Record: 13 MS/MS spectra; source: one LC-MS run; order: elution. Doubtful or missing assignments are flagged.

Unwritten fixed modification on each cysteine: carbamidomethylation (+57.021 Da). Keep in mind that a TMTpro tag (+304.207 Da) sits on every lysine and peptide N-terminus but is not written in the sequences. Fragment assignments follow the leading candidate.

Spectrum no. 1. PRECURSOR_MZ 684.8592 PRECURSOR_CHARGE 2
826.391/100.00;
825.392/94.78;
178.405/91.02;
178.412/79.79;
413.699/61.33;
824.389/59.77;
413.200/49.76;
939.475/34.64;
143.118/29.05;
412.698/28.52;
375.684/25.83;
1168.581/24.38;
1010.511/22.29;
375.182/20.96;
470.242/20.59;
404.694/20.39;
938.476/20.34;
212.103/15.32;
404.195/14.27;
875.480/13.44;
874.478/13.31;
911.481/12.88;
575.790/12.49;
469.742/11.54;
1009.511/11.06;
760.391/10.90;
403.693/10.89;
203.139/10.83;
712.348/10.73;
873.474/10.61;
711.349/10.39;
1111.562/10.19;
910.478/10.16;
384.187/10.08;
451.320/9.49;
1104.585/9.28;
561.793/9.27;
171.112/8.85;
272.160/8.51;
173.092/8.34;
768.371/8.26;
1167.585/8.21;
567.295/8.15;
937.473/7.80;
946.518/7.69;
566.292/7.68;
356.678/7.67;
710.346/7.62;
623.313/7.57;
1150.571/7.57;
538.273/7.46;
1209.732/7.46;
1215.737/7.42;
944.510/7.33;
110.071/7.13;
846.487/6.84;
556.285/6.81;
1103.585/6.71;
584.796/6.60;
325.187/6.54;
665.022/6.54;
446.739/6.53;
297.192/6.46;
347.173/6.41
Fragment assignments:
203.139 y2
566.292 b3
623.313 b4
710.346 b5
824.389 b7
937.473 b8
760.391 b7-CH4SO
873.474 b8-CH4SO
944.510 b9-CH4SO
Interpretation: GGM[+15.9949]GSGGLATGIA (medium)
Observed mass: 1367.704 Da

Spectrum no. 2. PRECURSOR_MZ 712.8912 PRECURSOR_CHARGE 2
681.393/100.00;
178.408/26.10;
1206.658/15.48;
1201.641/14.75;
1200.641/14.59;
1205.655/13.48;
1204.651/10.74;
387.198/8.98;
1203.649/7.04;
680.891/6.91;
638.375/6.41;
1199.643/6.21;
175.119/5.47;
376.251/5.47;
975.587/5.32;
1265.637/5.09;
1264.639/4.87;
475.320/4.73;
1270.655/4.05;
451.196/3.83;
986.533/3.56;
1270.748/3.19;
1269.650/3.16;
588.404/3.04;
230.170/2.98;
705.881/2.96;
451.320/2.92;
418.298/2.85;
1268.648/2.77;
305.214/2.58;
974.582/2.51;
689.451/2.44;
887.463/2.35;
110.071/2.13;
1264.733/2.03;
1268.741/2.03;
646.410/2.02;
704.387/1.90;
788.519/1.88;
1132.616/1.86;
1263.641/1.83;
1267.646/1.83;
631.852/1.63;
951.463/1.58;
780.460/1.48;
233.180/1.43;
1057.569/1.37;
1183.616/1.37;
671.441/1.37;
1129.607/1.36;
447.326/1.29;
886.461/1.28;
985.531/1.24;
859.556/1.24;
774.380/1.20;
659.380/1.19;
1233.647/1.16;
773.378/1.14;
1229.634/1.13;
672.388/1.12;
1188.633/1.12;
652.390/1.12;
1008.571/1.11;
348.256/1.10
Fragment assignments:
175.119 y1
451.196 y3
376.251 b1
475.320 b2
588.404 b3
689.451 b4
788.519 b5
859.556 b6
974.582 b7
387.198 y3-CH4SO
773.378 y7-CH4SO
886.461 y8-CH4SO
985.531 y9-CH4SO
671.441 b4-H2O
348.256 a1
447.326 a2
680.891 p-CH4SO(2+)
305.214 tag ion
Interpretation: AVLTVADM[+15.9949]ER (fairly high)
Error: +0.9 ppm
Backbone bonds with an ion: 8 of 9
From protein: T-complex protein 1 subunit epsilon (CCT5, P48643)
Observed mass: 1423.768 Da

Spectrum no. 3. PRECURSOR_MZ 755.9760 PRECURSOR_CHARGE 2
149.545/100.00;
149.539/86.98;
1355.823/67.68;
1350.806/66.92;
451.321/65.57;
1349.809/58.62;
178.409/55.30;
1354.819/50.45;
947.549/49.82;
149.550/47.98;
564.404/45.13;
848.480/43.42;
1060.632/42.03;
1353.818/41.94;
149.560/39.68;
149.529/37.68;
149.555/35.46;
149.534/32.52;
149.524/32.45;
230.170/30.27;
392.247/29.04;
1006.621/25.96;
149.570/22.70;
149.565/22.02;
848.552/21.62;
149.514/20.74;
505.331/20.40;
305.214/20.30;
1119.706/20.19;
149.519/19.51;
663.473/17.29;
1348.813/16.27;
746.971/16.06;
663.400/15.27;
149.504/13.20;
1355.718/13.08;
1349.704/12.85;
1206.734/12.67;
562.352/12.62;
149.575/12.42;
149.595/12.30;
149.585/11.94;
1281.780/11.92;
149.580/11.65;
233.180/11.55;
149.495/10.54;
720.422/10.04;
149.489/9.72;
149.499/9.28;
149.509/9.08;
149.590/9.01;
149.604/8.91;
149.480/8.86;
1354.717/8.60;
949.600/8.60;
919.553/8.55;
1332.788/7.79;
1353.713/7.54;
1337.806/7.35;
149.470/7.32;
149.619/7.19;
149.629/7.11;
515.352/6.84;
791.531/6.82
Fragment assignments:
451.321 y1
564.404 y2
663.473 y3
791.531 y4
848.552 y5
949.600 y6
1006.621 y7
1119.706 y8
392.247 b1
505.331 b2
562.352 b3
663.400 b4
720.422 b5
848.480 b6
947.549 b7
1060.632 b8
919.553 a7
746.971 p-H2O(2+)
305.214 tag ion
Interpretation: SLGTGQVIK (high)
Error: -0.1 ppm
Backbone bonds with an ion: 8 of 8
From protein: Peptidyl-prolyl cis-trans isomerase FKBP2 (FKBP2, P26885)
Observed mass: 1509.937 Da

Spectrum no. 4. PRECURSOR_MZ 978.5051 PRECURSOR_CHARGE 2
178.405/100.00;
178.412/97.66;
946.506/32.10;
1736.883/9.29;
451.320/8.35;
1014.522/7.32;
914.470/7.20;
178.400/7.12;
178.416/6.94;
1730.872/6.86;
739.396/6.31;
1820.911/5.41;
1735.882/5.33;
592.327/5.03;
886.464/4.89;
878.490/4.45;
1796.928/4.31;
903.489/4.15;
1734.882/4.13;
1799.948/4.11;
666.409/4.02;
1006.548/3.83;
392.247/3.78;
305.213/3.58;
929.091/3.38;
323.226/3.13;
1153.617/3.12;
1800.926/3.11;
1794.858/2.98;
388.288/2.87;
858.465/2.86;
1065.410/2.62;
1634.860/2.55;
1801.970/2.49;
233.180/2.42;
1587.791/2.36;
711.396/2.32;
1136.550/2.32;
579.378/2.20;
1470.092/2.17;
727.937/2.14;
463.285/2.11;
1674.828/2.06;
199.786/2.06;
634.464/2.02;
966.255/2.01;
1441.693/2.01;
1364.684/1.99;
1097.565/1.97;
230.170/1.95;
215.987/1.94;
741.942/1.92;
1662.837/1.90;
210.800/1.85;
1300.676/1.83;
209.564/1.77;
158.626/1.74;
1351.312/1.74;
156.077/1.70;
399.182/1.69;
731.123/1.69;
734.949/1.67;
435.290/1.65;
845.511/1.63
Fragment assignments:
451.320 y1
579.378 y2
666.409 y3
1364.684 y8
392.247 b1
463.285 b2
592.327 b3
739.396 b4
886.464 b5
1014.522 b6
878.490 y5-CH4SO
1006.548 y6-CH4SO
1153.617 y7-CH4SO
1097.565 b7-CH4SO
1441.693 b10-CH4SO
435.290 a2
711.396 a4
858.465 a5
946.506 p-CH4SO(2+)
305.213 tag ion
Interpretation: SAEFFQM[+15.9949]ESQK (fairly high)
Error: +0.0 ppm
Backbone bonds with an ion: 9 of 10
From protein: Cullin-3 (CUL3, Q13618)
Observed mass: 1954.996 Da

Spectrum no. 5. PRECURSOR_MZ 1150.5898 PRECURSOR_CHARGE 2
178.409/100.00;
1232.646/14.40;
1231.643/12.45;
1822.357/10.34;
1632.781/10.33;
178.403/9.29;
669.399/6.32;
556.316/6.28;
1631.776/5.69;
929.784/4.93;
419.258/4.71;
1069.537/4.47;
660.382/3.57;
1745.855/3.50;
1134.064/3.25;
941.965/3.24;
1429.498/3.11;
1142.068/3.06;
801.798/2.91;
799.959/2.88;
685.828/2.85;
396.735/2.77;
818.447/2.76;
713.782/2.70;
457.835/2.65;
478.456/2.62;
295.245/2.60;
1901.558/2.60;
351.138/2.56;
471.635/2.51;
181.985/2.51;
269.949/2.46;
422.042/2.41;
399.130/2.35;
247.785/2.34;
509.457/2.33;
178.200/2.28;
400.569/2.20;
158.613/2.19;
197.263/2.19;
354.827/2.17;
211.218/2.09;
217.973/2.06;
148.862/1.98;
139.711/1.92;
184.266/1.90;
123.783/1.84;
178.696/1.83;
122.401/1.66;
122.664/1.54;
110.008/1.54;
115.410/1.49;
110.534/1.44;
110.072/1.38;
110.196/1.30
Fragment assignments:
660.382 y5
818.447 y7
1231.643 y11
1631.776 y15
419.258 b1
556.316 b2
669.399 b3
1069.537 b7
1142.068 p-NH3(2+)
110.072 imm. H
1232.646 y11 13C
1632.781 y15 13C
Interpretation: NHLGNNDGENLSAPLQFR (fairly high)
Error: +0.9 ppm
Backbone bonds with an ion: 6 of 17
From protein: Inositol-3-phosphate synthase 1 (ISYNA1, Q9NPH2)
Observed mass: 2299.165 Da

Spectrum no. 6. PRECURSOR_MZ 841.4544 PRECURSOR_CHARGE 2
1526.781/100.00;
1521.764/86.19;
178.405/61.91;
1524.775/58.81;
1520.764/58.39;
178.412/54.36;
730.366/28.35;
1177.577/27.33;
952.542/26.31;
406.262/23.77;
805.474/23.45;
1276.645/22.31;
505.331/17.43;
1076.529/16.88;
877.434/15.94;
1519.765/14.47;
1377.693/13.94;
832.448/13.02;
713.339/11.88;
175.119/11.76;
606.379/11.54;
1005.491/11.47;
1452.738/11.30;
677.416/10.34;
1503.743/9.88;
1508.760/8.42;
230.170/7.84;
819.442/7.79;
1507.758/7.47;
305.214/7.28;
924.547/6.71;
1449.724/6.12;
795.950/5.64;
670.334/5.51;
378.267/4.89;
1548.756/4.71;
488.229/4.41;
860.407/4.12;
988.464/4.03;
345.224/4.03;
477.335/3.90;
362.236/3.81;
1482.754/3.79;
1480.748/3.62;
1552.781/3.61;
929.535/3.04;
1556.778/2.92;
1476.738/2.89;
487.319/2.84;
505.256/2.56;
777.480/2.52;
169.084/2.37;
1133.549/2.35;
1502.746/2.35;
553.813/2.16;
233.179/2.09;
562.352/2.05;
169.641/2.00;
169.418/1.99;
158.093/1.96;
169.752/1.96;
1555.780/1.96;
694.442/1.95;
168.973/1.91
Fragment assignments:
175.119 y1
345.224 y3
505.256 y4
730.366 y7
877.434 y8
1005.491 y9
1076.529 y10
1177.577 y11
1276.645 y12
406.262 b1
505.331 b2
606.379 b3
677.416 b4
805.474 b5
952.542 b6
158.093 y1-NH3
488.229 y4-NH3
713.339 y7-NH3
860.407 y8-NH3
988.464 y9-NH3
487.319 b2-H2O
378.267 a1
477.335 a2
777.480 a5
924.547 a6
832.448 p-H2O(2+)
305.214 tag ion
Interpretation: TVTAQFPGACGLR (high)
Error: +0.0 ppm
Backbone bonds with an ion: 9 of 12
From protein: TAR DNA-binding protein 43 (TARDBP, Q13148)
Observed mass: 1680.894 Da

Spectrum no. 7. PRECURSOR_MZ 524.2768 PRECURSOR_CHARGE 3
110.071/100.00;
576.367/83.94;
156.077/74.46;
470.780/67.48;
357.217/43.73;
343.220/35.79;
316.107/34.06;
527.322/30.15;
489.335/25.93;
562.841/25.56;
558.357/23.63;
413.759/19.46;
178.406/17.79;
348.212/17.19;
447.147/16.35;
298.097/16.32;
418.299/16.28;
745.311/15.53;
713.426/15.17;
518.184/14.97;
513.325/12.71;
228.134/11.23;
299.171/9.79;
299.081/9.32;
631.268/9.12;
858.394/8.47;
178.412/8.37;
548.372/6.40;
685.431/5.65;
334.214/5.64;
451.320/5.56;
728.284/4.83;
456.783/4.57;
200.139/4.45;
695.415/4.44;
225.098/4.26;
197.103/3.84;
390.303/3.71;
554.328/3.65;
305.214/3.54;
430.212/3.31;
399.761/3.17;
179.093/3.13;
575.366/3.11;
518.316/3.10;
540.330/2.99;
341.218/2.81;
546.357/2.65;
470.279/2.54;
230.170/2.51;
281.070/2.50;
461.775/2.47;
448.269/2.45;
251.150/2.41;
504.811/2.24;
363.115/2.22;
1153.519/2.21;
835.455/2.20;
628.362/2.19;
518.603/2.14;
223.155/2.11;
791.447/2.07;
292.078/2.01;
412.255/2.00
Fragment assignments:
156.077 y1
316.107 y2
447.147 y3
518.184 y4
631.268 y5
745.311 y6
858.394 y7
1153.519 y10
418.299 b1
489.335 b2
576.367 b3
713.426 b4
357.217 b4(2+)
413.759 b5(2+)
470.780 b6(2+)
527.322 b7(2+)
562.841 b8(2+)
628.362 b9(2+)
298.097 y2-H2O
728.284 y6-NH3
558.357 b3-H2O
695.415 b4-H2O
348.212 b4-H2O(2+)
461.775 b6-H2O(2+)
518.316 b7-H2O(2+)
554.328 b8-NH3(2+)
390.303 a1
548.372 a3
685.431 a4
518.603 p-NH3(3+)
197.103 int. SH-CO
200.139 int. LN-CO
223.155 int. HL-CO
225.098 int. SH
228.134 int. LN
251.150 int. HL
292.078 int. MC
299.171 int. NLA
341.218 int. LNL
363.115 int. AMC
412.255 int. LNLA
430.212 int. NLAM
110.071 imm. H
305.214 tag ion
Interpretation: LASHLNLAMCH (high)
Error: +0.3 ppm
Backbone bonds with an ion: 10 of 10
From protein: Peptidyl-prolyl cis-trans isomerase FKBP4 (FKBP4, Q02790)
Observed mass: 1569.809 Da

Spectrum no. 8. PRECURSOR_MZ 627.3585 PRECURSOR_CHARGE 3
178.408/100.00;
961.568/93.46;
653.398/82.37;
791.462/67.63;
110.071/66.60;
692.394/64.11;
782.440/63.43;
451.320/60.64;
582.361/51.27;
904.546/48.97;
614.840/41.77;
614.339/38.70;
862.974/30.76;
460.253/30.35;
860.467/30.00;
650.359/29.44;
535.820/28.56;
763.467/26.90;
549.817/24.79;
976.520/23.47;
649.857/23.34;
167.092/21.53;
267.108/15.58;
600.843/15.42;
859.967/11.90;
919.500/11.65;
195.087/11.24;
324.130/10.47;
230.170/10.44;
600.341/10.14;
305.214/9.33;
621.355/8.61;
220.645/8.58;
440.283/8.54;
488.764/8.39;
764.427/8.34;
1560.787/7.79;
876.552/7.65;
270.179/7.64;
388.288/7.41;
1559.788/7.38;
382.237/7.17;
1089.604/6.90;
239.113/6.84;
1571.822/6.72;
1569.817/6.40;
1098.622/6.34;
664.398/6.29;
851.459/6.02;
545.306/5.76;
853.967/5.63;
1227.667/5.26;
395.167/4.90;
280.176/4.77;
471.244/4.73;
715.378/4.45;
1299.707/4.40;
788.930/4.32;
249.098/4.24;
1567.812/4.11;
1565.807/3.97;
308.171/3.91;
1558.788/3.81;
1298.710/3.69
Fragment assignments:
451.320 y1
582.361 y2
653.398 y3
782.440 y4
919.500 y5
460.253 y5(2+)
976.520 y6
488.764 y6(2+)
1089.604 y7
545.306 y7(2+)
692.394 b3
791.462 b4
904.546 b5
961.568 b6
1098.622 b7
549.817 b7(2+)
1227.667 b8
614.339 b8(2+)
1298.710 b9
649.857 b9(2+)
715.378 b10(2+)
764.427 y4-H2O
664.398 a3
763.467 a4
876.552 a5
621.355 p-H2O(3+)
167.092 int. GH-CO
195.087 int. GH
239.113 int. HE-CO
249.098 int. HE-H2O
267.108 int. HE
270.179 int. VLG
308.171 int. LGH
324.130 int. GHE
395.167 int. GHEA
110.071 imm. H
305.214 tag ion
614.840 b8(2+) 13C
650.359 b9(2+) 13C
1299.707 b9 13C
Interpretation: Q[-17.0265]LYVLGHEAMK (medium)
Observed mass: 1879.054 Da

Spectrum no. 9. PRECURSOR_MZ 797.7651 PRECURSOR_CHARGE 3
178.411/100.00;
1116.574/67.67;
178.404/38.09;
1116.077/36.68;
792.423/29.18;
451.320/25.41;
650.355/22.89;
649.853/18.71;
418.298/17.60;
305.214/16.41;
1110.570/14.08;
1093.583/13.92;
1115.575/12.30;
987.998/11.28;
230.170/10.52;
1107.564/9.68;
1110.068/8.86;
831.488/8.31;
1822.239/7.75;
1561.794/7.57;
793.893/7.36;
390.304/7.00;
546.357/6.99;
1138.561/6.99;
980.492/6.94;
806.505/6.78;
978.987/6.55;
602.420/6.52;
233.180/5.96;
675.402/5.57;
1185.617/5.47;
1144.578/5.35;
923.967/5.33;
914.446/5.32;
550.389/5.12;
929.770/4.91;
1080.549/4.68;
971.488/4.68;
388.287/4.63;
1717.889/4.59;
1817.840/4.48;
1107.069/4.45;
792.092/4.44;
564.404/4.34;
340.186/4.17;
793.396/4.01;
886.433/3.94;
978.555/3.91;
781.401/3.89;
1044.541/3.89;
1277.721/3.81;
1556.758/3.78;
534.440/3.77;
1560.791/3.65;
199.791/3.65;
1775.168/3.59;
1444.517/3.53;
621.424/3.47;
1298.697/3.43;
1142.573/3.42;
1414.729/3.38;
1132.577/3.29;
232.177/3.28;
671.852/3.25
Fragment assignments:
451.320 y1
564.404 y2
621.424 y3
806.505 y5
1185.617 y8
1298.697 y9
649.853 y9(2+)
1560.791 y11
418.298 b1
546.357 b2
675.402 b3
831.488 b5
978.555 b6
1093.583 b7
978.987 y15-NH3(2+)
390.304 a1
792.092 p-NH3(3+)
305.214 tag ion
650.355 y9(2+) 13C
Interpretation: IQEGVFDINNEANGIK with a sodium ion in place of a proton (+21.982 Da) (unlocalised) (fairly high)
From protein: Ras-related protein Rab-2A (RAB2A, P61019)
Observed mass: 2390.273 Da

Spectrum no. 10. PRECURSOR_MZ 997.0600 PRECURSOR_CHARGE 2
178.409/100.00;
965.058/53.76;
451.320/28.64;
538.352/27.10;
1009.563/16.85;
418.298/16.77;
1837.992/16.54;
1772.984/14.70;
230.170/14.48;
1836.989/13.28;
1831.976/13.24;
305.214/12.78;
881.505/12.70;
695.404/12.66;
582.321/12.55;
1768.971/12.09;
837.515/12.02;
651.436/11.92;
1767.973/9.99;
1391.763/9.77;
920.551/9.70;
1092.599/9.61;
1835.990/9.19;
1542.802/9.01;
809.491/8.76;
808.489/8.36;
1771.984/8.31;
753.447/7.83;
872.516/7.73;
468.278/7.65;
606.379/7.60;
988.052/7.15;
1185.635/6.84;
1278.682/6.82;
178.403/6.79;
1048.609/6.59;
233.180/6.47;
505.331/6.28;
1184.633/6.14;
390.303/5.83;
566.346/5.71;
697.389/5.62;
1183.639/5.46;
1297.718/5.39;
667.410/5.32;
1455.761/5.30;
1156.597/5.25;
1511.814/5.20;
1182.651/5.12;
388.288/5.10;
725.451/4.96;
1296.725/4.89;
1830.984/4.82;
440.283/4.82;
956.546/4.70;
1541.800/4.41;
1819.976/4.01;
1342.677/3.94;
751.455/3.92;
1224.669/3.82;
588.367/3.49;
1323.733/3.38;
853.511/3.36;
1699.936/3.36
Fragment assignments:
451.320 y1
538.352 y2
651.436 y3
837.515 y4
418.298 b1
505.331 b2
606.379 b3
753.447 b4
881.505 b5
1009.563 b6
1156.597 b7
1342.677 b8
1455.761 b9
1542.802 b10
920.551 y5-CH4SO
1048.609 y6-CH4SO
1323.733 y8-CH4SO
1511.814 y10-CH4SO
588.367 b3-H2O
1092.599 b7-CH4SO
1278.682 b8-CH4SO
1391.763 b9-CH4SO
390.303 a1
725.451 a4
853.511 a5
965.058 p-CH4SO(2+)
988.052 p-H2O(2+)
305.214 tag ion
Interpretation: LSTFQQM[+15.9949]WISK (high)
Error: +2.7 ppm
Backbone bonds with an ion: 10 of 10
Observed mass: 1992.105 Da

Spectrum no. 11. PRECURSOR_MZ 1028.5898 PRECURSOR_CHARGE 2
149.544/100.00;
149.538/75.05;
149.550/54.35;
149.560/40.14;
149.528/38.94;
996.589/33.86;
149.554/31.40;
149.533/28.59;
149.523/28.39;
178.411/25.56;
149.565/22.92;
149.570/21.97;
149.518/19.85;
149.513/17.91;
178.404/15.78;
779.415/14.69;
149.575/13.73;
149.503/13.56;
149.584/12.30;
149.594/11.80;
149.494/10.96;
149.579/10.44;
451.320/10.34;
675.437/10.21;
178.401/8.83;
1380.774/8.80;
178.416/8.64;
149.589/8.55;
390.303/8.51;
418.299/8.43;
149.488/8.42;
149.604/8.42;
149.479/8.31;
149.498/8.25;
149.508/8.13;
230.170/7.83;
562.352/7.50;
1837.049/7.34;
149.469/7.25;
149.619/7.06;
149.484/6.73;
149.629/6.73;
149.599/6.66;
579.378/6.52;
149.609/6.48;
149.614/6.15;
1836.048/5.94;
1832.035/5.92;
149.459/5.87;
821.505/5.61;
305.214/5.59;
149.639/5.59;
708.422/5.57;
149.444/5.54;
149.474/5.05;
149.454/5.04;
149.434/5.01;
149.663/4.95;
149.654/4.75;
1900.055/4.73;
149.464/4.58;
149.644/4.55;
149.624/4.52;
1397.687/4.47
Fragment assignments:
451.320 y1
579.378 y2
708.422 y3
821.505 y4
418.299 b1
562.352 y2-NH3
390.303 a1
305.214 tag ion
Interpretation: IM[+15.9949]LGDEAALLEQK via the M+1 peak (low)
Observed mass: 2055.165 Da (M+1 peak)

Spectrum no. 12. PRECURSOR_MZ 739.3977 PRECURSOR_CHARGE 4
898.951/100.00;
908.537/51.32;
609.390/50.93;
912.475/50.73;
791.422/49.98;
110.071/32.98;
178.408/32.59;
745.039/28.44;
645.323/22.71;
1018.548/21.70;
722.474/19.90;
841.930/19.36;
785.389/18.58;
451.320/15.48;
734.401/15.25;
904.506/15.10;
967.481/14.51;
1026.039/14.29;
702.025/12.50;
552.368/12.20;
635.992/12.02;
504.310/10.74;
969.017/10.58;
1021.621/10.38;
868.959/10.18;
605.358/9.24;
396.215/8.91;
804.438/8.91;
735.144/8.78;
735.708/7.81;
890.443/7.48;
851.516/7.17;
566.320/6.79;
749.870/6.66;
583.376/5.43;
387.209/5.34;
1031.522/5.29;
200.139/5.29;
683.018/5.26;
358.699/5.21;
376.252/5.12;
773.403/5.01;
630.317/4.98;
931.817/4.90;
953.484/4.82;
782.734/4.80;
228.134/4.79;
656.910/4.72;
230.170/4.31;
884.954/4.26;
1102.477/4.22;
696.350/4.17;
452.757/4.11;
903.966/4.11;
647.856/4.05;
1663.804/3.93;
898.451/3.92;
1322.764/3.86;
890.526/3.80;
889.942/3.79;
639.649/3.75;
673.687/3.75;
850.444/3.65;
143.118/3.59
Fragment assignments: no ion series assigned
Interpretation: no peptide assigned
Observed mass: 2953.562 Da

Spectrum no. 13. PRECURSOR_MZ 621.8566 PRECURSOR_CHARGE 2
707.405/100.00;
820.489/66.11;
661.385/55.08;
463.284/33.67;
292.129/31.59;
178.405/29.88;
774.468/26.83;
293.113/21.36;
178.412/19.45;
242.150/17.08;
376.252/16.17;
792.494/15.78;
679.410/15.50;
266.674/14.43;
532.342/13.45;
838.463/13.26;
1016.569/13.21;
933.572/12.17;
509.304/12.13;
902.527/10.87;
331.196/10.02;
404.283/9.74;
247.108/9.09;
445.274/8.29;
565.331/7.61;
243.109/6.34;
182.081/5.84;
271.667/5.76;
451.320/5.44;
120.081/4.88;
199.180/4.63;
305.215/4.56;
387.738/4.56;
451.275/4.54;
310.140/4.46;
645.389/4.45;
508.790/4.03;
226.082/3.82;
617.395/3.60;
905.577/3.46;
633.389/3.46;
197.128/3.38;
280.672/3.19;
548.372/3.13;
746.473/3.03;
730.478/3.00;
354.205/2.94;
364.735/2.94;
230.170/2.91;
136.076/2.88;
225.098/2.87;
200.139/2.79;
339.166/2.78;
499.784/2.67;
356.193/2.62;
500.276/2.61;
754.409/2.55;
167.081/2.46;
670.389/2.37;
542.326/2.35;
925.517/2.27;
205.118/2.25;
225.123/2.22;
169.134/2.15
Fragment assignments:
182.081 y1
310.140 y2
376.252 b1
463.284 b2
707.405 b4
820.489 b5
933.572 b6
292.129 y2-H2O
293.113 y2-NH3
445.274 b2-H2O
542.326 b3-H2O
532.342 a3
679.410 a4
792.494 a5
905.577 a6
242.150 int. LQ
120.081 imm. F
136.076 imm. Y
305.215 tag ion
Interpretation: ASPFLLQY (high)
Error: +0.5 ppm
Backbone bonds with an ion: 6 of 7
Observed mass: 1241.699 Da

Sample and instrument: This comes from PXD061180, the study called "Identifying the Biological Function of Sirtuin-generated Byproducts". Source species: Homo sapiens. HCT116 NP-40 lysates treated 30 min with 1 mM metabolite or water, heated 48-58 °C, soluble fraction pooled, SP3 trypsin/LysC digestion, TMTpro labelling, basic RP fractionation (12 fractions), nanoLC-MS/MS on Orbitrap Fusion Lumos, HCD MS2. Conditions of this sample: strain: HCT116; material: cell lysate; extract: soluble fraction after 48-58 °C heat gradient; multiplexed treatments: water control, O-acetyl-ADP-ribose, ADP-ribose, nicotinamide, NAD, AMP (1 mM each). Proteolysis: trypsin. Acquisition: HCD on Orbitrap Fusion Lumos.